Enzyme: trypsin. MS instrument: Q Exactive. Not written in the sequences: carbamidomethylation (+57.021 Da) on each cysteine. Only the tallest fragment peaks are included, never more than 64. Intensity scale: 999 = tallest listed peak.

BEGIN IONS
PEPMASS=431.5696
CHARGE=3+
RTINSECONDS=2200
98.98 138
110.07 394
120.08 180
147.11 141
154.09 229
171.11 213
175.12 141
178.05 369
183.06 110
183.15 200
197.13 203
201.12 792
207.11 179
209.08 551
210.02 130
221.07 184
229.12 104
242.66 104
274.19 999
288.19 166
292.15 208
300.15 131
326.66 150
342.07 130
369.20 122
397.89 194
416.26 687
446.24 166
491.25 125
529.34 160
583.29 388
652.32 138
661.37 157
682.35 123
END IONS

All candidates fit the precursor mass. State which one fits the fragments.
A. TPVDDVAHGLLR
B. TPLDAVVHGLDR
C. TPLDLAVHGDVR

TPLDLAVHGDVR, candidate C. Ion types: b and y; matched: 1 for A, 2 for B and 7 for C.

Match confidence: 99%
Fragment annotation:
| m/z | ion |
|---|---|
| 110.07 | immonium H |
| 171.11 | a2 |
| 175.12 | y1 |
| 274.19 | y2 |
| 292.15 | y5^2 |
| 300.15 | int. DLA |
| 397.89 | y11^3 |
| 446.24 | y4 |
| 491.25 | y9^2 |
| 583.29 | y5 |
| 682.35 | y6 |